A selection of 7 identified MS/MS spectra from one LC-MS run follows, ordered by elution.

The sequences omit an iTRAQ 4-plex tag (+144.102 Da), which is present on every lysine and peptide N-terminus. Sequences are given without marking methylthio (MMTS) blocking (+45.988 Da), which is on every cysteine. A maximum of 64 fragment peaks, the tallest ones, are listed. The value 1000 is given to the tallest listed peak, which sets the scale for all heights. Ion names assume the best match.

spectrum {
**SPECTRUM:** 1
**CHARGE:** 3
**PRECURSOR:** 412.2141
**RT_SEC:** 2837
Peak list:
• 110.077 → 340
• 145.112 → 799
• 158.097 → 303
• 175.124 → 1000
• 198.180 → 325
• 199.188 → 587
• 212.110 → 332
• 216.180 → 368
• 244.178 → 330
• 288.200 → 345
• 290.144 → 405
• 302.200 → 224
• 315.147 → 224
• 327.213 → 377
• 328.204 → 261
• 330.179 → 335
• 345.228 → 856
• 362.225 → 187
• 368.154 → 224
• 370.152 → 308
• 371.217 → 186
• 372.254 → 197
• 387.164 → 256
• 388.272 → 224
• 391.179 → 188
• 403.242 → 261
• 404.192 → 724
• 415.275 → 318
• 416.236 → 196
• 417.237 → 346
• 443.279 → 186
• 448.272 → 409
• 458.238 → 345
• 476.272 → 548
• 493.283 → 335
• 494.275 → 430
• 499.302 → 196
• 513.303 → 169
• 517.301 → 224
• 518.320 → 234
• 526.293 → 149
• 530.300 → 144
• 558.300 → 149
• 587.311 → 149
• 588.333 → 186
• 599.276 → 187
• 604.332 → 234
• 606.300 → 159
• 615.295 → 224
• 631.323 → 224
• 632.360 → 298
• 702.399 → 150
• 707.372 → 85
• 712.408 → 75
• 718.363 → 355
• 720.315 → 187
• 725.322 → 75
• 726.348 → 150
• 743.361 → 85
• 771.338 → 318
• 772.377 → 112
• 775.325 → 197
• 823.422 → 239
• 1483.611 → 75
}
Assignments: 290.144 -> y2, 404.192 -> y3, 631.323 -> y5, 244.178 -> b1, 345.228 -> b2, 476.272 -> b3, 604.332 -> b4, 718.363 -> b5, 387.164 -> y3-NH3, 327.213 -> b2-H2O, 587.311 -> b4-NH3, 216.180 -> a1, 448.272 -> a3, 145.112 -> whole tag
Likeliest peptide: VTMQNLNDR (prob. 99%)
Error: -4.3 ppm
Intensity explained: 33%
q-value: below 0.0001
Measured neutral mass: 1233.620 Da
Order taken from the database: D8-R9

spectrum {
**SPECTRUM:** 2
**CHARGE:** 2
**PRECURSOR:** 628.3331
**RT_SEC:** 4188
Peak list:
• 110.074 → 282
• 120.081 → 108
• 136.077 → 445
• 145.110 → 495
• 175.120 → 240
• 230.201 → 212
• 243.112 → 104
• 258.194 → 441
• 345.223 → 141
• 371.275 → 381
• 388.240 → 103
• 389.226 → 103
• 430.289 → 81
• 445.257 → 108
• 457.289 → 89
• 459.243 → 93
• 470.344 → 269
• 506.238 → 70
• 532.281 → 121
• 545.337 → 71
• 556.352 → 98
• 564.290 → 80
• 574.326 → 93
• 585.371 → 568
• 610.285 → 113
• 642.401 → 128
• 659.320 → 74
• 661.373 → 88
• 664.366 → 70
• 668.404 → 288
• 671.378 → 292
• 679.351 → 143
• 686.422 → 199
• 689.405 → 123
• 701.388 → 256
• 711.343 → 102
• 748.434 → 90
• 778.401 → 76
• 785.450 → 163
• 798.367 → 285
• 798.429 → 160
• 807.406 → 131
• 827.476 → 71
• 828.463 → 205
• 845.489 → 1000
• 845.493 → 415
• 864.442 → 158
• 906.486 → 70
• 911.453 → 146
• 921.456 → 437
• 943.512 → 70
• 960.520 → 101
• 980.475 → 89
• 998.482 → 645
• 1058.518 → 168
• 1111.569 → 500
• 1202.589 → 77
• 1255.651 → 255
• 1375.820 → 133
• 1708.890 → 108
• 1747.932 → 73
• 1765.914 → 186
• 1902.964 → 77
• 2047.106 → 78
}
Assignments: 175.120 -> y1, 610.285 -> y6, 711.343 -> y7, 798.367 -> y8, 911.453 -> y9, 998.482 -> y10, 258.194 -> b1, 345.223 -> b2, 545.337 -> b4, 506.238 -> y5-NH3, 980.475 -> y10-H2O, 230.201 -> a1, 120.081 -> imm F, 145.110 -> whole tag
Likeliest peptide: ISISTSGGSFR (prob. 99%)
Error: -13.8 ppm
Intensity explained: 25%
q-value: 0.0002
Source protein: Keratin, type II cytoskeletal 5 (KRT5, P13647)
Measured neutral mass: 1254.652 Da
Order taken from the database: S6-F10

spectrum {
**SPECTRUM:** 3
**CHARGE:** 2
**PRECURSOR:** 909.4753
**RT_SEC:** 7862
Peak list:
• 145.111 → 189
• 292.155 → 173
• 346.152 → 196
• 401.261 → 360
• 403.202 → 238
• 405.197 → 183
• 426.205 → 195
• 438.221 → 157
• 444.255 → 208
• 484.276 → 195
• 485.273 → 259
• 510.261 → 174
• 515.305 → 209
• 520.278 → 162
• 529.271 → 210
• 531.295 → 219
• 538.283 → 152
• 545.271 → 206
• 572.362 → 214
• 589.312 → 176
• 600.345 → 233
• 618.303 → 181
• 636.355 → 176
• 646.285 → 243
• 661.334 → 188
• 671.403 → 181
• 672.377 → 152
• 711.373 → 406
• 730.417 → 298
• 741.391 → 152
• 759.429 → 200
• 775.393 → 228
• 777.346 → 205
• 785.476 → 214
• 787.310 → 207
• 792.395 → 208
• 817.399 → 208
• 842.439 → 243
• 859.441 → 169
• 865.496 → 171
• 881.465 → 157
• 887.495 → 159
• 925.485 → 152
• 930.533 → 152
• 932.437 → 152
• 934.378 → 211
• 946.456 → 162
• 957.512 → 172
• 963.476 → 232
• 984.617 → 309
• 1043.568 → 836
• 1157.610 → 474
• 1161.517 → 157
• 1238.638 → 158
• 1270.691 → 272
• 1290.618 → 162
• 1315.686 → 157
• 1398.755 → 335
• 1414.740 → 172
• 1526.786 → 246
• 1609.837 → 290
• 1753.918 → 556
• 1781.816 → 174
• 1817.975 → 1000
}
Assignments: 1043.568 -> y9, 1157.610 -> y10, 1270.691 -> y11, 1398.755 -> y12, 661.334 -> b4, 775.393 -> b5
Likeliest peptide: M(ox)QQLNPSEISELIR (prob. 90%)
Error: -6.3 ppm
Intensity explained: 15%
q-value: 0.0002
Source protein: ATP synthase subunit alpha (atpA, B5ER44)
Measured neutral mass: 1816.936 Da
Order taken from the database: M1-Q2, P6-R14

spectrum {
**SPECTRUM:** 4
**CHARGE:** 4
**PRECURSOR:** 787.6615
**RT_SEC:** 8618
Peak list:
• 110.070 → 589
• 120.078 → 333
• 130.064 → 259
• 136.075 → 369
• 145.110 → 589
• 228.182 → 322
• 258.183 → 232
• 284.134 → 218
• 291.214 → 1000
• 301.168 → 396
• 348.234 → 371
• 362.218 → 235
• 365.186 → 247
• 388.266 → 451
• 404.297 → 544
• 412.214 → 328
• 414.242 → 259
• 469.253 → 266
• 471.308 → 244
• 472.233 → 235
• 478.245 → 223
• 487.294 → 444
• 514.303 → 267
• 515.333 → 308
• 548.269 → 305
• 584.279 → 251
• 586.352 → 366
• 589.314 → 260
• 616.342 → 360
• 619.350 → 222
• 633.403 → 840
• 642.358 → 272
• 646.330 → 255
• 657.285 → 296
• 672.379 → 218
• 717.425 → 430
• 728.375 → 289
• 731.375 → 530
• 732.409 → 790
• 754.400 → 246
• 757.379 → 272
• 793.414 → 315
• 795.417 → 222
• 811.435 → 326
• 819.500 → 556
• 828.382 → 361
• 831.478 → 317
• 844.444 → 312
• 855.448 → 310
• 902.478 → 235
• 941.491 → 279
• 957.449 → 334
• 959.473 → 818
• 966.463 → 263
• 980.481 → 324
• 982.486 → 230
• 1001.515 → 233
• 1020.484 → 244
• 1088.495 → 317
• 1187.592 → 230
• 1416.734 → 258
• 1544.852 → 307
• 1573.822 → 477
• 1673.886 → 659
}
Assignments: 291.214 -> y1, 404.297 -> y2, 633.403 -> y4, 819.500 -> y6, 487.294 -> b3, 616.342 -> b4, 731.375 -> b5, 844.444 -> b6, 959.473 -> b7, 1544.852 -> b11, 1673.886 -> b12, 515.333 -> y3-NH3, 110.070 -> imm H, 145.110 -> whole tag
Likeliest peptide: ITQEDLDEALKEMHSNWSVTQLK (prob. 99%)
Error: -3.6 ppm
Intensity explained: 34%
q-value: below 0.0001
Source protein: Probable inorganic carbon transporter subunit DabA (dabA, B5ERS0)
Measured neutral mass: 3146.617 Da
Order taken from the database: I1-Q3, E8-K11, M13-W17, S18-V19, T20-Q21

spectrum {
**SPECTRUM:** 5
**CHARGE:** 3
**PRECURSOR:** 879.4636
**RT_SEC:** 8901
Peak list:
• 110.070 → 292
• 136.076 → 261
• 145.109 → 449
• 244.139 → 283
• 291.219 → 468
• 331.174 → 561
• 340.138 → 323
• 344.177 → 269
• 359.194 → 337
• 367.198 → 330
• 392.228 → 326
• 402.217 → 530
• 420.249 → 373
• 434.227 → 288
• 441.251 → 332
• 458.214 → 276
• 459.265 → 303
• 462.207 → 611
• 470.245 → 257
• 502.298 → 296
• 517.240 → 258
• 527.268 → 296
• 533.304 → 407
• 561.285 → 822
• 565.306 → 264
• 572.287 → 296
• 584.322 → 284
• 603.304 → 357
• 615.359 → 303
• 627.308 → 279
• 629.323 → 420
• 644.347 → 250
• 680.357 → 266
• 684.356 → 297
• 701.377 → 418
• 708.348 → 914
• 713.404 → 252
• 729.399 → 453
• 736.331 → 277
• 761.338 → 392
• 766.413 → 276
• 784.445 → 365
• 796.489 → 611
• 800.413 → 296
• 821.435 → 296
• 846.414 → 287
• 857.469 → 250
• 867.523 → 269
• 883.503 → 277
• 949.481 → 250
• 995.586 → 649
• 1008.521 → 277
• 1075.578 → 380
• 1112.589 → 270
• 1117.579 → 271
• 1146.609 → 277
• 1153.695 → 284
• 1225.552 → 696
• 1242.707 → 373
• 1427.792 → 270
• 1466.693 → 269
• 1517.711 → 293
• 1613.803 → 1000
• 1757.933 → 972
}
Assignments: 796.489 -> y8, 995.586 -> y11, 713.404 -> y17 2+, 331.174 -> b2, 462.207 -> b3, 561.285 -> b4, 708.348 -> b5, 821.435 -> b6, 434.227 -> a3, 680.357 -> a5, 145.109 -> whole tag
Likeliest peptide: ADMVFITTGMGGGTGTGAAPVVAAIAR (prob. 90%)
Error: +4.0 ppm
Intensity explained: 24%
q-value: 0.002
Source protein: Cell division protein FtsZ (ftsZ, A0A2W1KUG3)
Measured neutral mass: 2635.369 Da
Order taken from the database: A1-D2, T7-M10, G11-T16, G17-A19, P20-R27

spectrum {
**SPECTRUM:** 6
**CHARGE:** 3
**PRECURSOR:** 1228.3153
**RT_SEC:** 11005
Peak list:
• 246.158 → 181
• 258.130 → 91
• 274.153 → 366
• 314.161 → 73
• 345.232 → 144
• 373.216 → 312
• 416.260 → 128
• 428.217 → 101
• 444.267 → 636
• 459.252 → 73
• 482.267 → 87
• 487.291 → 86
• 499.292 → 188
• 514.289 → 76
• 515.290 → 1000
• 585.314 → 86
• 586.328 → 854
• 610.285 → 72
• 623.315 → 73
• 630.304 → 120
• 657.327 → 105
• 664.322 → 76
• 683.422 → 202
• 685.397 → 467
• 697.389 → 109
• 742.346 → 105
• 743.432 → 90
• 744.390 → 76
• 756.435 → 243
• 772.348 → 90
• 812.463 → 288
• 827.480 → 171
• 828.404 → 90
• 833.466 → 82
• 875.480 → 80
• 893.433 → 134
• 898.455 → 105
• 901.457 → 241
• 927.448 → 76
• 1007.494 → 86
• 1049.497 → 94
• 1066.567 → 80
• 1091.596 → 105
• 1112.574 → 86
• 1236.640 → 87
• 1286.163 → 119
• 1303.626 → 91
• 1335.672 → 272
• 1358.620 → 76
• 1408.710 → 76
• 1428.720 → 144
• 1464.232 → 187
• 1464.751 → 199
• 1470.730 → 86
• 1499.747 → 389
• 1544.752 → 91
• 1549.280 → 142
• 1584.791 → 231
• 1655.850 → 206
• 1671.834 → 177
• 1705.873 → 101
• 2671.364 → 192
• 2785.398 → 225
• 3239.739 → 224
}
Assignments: 499.292 -> y4, 683.422 -> y6, 812.463 -> y7, 744.390 -> y13 2+, 901.457 -> y16 2+, 1007.494 -> y18 2+, 1236.640 -> y22 2+, 1286.163 -> y23 2+, 1335.672 -> y24 2+, 2785.398 -> y25, 1428.720 -> y26 2+, 1464.232 -> y27 2+, 1499.747 -> y28 2+, 1549.280 -> y29 2+, 1584.791 -> y30 2+, 1655.850 -> y32 2+, 274.153 -> b1, 373.216 -> b2, 515.290 -> b4, 586.328 -> b5, 685.397 -> b6, 756.435 -> b7, 827.480 -> b8, 482.267 -> y4-NH3, 1066.567 -> y9-NH3, 1049.497 -> y19-NH3 2+, 246.158 -> a1, 345.232 -> a2, 416.260 -> a3
Likeliest peptide: EVAAAVAAADVVMILTPDEGQGALYRDEIAPNIR (prob. 90%)
Error: +2.2 ppm
Intensity explained: 64%
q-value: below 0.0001
Source protein: Ketol-acid reductoisomerase (NADP(+)) (ilvC, B5EP52)
Measured neutral mass: 3681.924 Da
Order taken from the database: M13-T16, P17-D18, E19-Q21, G22-D27, I29-A30, P31-R34

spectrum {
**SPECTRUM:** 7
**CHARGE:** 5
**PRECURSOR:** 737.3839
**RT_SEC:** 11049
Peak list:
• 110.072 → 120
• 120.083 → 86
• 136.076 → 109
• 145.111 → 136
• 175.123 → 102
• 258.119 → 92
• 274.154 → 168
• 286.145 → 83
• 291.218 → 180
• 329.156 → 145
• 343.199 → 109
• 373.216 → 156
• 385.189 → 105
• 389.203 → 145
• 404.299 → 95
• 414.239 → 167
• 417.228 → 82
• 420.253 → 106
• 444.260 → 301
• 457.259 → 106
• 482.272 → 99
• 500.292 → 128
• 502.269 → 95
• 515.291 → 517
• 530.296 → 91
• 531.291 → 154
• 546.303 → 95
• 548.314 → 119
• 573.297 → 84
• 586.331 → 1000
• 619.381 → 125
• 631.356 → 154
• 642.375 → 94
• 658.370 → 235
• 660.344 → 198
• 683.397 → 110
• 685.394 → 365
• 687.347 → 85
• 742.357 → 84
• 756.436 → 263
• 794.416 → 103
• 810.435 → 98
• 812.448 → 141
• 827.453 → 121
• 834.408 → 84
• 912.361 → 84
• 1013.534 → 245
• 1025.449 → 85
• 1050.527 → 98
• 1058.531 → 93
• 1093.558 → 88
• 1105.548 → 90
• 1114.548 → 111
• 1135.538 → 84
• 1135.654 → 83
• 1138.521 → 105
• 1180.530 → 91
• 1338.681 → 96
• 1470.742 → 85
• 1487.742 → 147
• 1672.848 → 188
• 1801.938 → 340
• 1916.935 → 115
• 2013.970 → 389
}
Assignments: 812.448 -> y7, 1672.848 -> y15, 1801.938 -> y16, 1916.935 -> y17, 2013.970 -> y18, 1114.548 -> y20 2+, 274.154 -> b1, 373.216 -> b2, 444.260 -> b3, 515.291 -> b4, 586.331 -> b5, 685.394 -> b6, 756.436 -> b7, 827.453 -> b8, 1013.534 -> b10, 482.272 -> y4-NH3, 1470.742 -> y13-NH3, 1105.548 -> y20-H2O 2+, 136.076 -> imm Y
Likeliest peptide: EVAAAVAAADVVMILTPDEGQGALYRDEIAPNIR (prob. 90%)
Error: -8.9 ppm
Intensity explained: 49%
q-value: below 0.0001
Source protein: Ketol-acid reductoisomerase (NADP(+)) (ilvC, B5EP52)
Measured neutral mass: 3681.883 Da
Order taken from the database: A9-D10, V11-I14, L15-T16, G20-D27, E28-R34

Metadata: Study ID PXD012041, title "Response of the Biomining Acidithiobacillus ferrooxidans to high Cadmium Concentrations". Source organism: Acidithiobacillus ferrooxidans ATCC 53993. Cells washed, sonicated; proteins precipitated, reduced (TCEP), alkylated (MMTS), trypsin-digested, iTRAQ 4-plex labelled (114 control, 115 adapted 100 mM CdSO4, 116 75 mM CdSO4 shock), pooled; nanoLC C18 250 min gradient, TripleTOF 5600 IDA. The sample: strain: ATCC 53993; material: cells; itraq mix: control (114), adapted to 100 mM CdSO4 (115), 60 min shock in 75 mM CdSO4 (116). Protein digestion was performed with trypsin. Acquisition instrument: TripleTOF 5600.